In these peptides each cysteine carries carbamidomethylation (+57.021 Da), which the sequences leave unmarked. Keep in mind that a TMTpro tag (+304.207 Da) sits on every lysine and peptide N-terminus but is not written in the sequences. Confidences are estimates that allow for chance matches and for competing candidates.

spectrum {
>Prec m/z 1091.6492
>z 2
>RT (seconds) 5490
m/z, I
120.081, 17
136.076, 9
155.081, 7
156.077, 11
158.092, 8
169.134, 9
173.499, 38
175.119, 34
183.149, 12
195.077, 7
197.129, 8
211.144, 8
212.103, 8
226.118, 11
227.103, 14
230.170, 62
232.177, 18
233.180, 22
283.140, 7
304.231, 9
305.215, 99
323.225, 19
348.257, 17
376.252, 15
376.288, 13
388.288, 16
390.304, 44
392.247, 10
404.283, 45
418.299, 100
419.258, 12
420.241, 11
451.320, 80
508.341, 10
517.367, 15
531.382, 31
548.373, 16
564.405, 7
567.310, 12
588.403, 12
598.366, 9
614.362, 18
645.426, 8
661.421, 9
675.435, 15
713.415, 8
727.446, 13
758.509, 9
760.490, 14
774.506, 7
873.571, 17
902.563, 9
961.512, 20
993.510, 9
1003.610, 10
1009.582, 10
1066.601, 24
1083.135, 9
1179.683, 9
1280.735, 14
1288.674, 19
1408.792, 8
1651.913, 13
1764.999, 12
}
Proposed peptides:
1. IIGSVQTLGPANLPLTQR, 99%
Mods: only the fixed ones; Chemical formula: C91[13C]7H169N25[15N]2O28; Calculated mass: 2181.2806 Da; Error: +1.5 ppm; Species: Rattus norvegicus; Neutral mass: 2181.284 Da; Residues whose order the peaks leave open: P10-N12, P14-Q17
Interpreted peaks:
175.119  y1
614.362  y5
727.446  y6
1009.582  y9
1066.601  y10
1179.683  y11
1280.735  y12
1408.792  y13
1651.913  y16
1764.999  y17
418.299  b1
531.382  b2
588.403  b3
675.435  b4
774.506  b5
902.563  b6
1003.610  b7
158.092  y1-NH3
390.304  a1
1083.135  parent-NH3++
226.118  internal-GPA
283.140  internal-PAN
305.215  tag ion

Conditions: The sample under study is from Rattus norvegicus. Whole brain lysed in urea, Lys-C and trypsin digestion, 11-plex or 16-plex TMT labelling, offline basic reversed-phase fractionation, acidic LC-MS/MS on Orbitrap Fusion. Protein digestion was performed with trypsin. The measurements used Orbitrap Fusion as the mass spectrometer and HCD for fragmentation.